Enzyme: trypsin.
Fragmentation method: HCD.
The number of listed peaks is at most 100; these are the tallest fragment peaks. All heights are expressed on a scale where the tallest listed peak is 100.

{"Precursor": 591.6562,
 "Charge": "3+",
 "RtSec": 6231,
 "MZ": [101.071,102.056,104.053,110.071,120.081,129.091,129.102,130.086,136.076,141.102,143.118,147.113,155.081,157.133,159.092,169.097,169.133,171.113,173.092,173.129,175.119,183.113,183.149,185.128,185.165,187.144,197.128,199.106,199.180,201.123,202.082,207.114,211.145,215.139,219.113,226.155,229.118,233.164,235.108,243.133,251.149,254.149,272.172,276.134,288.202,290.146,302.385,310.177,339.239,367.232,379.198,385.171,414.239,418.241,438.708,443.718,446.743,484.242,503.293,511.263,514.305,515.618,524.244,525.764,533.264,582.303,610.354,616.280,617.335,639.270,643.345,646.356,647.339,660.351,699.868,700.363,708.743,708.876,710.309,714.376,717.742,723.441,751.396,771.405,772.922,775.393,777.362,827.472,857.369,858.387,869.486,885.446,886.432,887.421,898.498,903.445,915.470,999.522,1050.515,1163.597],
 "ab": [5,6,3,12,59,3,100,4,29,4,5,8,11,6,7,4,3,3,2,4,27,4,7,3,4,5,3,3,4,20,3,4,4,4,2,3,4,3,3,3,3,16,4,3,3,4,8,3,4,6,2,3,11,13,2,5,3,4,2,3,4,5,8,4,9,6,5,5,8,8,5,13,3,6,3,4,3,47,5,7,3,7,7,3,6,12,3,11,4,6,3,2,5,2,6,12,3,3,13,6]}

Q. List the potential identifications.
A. {"DLKPGVLFQELDKDR": 0.99}

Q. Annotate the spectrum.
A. 175.12 y1 +R | 290.15 y2 +D | 418.24 y3 +K | 533.26 y4 +D | 646.36 y5 +L | 775.39 y6 +E | 903.45 y7 +Q | 1050.52 y8 +F | 525.76 y8 2+ | 1163.60 y9 +L | 582.30 y9 2+ | 660.35 y11 2+ +GV | 708.88 y12 2+ +P | 772.92 y13 2+ +K | 515.62 y13 3+ | 229.12 b2 +DL | 610.35 b6 | 723.44 b7 +L | 379.20 y6-H2O 2+ | 885.45 y7-H2O | 886.43 y7-NH3 | 443.72 y7-NH3 2+ | 699.87 y12-H2O 2+ | 700.36 y12-NH3 2+ | 201.12 a2 | 254.15 internal PGV | 339.24 internal LKP | 367.23 internal PGVL | 514.31 internal PGVLF | 101.07 imm Q | 102.06 imm E | 120.08 imm F | 887.42 y7-NH3 13C